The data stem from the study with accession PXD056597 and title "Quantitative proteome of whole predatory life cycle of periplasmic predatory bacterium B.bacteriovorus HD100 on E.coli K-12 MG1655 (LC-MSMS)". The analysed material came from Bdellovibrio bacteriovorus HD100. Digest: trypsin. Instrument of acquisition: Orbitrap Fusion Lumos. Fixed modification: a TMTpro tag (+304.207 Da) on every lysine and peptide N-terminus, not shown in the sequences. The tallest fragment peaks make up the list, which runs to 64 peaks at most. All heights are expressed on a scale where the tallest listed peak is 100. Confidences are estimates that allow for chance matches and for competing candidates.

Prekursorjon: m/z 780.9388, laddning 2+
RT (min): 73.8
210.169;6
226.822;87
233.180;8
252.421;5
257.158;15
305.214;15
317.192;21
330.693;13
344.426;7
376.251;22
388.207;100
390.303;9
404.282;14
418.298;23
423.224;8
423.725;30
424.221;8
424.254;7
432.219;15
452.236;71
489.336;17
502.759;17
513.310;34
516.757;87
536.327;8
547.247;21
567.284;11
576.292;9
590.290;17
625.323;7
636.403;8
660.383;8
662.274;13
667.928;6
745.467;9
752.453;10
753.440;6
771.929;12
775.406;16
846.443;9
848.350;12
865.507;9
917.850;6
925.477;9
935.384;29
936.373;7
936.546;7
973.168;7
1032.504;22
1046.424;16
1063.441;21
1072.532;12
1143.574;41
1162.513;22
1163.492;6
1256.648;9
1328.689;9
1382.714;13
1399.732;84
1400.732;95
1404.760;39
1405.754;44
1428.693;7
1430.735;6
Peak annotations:
625.323: y5+
925.477: y8+
1072.532: y9+
1143.574: y10+
418.298: b1+
489.336: b2+
636.403: b3+
865.507: b5+
936.546: b6+
390.303: a1+
771.929: precursor-H2O++
305.214: whole tag
Interpretation: IAFTQAISSYR, 90%
Mods: only the fixed ones
Formula: C65[13C]7H114N16[15N]2O20
Theoretical neutral mass: 1559.8632 Da
Mass error: -0.1 ppm
Explained intensity: 13%
Bonds covered: 5 of 10
Protein's organism: Bdellovibrio bacteriovorus
Another precursor seems to contribute: AHFDAGEFVQSWDDDAAR/3 at m/z 781.03, with y3+ 317.192, y4+ 432.219, b2+ 513.310, y5+ 547.247, y6+ 662.274, b4+ 775.406, b5+ 846.443, y7+ 848.350, y8+ 935.384, b7+ 1032.504, y9+ 1063.441, y10+ 1162.513